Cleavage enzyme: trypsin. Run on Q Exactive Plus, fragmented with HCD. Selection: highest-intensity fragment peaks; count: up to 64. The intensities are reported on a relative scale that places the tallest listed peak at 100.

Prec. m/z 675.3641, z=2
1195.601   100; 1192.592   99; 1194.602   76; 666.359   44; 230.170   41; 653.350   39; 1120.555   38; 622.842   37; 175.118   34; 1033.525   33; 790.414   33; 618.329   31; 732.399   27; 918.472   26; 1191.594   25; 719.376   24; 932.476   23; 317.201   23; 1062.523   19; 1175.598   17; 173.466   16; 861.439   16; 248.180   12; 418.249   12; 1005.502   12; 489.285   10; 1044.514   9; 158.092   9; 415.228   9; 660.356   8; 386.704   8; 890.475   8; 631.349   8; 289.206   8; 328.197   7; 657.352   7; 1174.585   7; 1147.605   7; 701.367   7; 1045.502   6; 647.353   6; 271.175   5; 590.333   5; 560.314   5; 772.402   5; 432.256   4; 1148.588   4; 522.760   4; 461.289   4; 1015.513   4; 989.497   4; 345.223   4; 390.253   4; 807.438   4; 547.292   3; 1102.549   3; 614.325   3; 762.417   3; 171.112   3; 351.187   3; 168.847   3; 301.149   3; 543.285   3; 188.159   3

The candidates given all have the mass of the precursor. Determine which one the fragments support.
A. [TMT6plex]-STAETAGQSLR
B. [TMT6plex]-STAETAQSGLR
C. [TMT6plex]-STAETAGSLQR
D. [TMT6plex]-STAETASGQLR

B, namely [TMT6plex]-STAETAQSGLR.

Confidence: 99%
Assignments: 666.359 -> p-H2O^2+, 230.170 -> cleaved tag, 175.118 -> y1, 1033.525 -> y10, 790.414 -> b6, 618.329 -> b4, 732.399 -> y7, 918.472 -> b7, 719.376 -> b5, 932.476 -> y9, 317.201 -> b1, 1062.523 -> b9, 1175.598 -> b10, 861.439 -> y8, 418.249 -> b2, 1005.502 -> b8, 489.285 -> b3, 1044.514 -> b9-H2O, 158.092 -> y1-NH3, 415.228 -> y4-NH3, 890.475 -> a7, 631.349 -> y6, 289.206 -> a1, 328.197 -> y3-NH3, 1147.605 -> a10, 701.367 -> b5-H2O, 1045.502 -> b9-NH3, 271.175 -> y2-NH3, 590.333 -> a4, 560.314 -> y5, 772.402 -> b6-H2O, 432.256 -> y4, 461.289 -> a3, 1015.513 -> y10-H2O, 345.223 -> y3, 390.253 -> a2, 614.325 -> y6-NH3, 762.417 -> a6, 171.112 -> int(GL), 301.149 -> int(TAQ), 543.285 -> y5-NH3